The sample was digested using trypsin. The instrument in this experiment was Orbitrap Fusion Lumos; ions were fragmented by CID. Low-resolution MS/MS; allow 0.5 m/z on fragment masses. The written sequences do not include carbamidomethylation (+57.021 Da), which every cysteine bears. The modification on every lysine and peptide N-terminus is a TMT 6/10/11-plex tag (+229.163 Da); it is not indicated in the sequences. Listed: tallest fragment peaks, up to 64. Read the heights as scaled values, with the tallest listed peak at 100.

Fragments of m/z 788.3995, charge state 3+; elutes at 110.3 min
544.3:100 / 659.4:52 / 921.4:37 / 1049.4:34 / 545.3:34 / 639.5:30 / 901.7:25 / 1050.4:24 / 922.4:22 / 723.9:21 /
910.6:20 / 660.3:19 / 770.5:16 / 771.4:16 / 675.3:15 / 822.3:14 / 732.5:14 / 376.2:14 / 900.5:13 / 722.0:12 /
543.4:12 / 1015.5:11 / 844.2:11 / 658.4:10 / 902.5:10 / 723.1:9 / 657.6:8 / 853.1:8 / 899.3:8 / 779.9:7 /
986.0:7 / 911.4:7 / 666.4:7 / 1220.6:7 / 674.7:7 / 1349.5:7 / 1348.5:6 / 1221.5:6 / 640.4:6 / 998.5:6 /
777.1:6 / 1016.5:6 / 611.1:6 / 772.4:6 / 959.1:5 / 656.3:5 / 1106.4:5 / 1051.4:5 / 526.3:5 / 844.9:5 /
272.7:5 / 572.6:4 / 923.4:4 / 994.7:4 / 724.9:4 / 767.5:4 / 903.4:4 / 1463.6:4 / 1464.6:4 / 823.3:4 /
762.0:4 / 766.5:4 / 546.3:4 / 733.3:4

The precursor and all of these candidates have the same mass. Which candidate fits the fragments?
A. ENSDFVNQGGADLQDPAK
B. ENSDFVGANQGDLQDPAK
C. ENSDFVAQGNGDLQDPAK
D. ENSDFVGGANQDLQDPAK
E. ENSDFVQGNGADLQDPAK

ENSDFVQGNGADLQDPAK, listed as E.

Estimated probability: 99%
Interpreted peaks: 272.7 is y3²⁺ | 376.2 is y1 | 526.3 is y3-H2O | 544.3 is y3 | 545.3 is y3+i | 639.5 is b10²⁺ | 657.6 is y11²⁺ | 659.4 is y4 | 660.3 is y4+i | 674.7 is b11²⁺ | 675.3 is b4 | 722.0 is y12²⁺ | 732.5 is b12²⁺ | 779.9 is b13-H2O²⁺ | 822.3 is b5 | 823.3 is b5+i | 853.1 is b14²⁺ | 900.5 is y6 | 910.6 is b15²⁺ | 921.4 is b6 | 922.4 is b6+i | 959.1 is b16²⁺ | 998.5 is y7-NH3 | 1015.5 is y7 | 1016.5 is y7+i | 1049.4 is b7 | 1050.4 is b7+i | 1106.4 is b8 | 1220.6 is b9 | 1221.5 is b9+i | 1348.5 is b11 | 1349.5 is b11+i | 1463.6 is b12 | 1464.6 is b12+i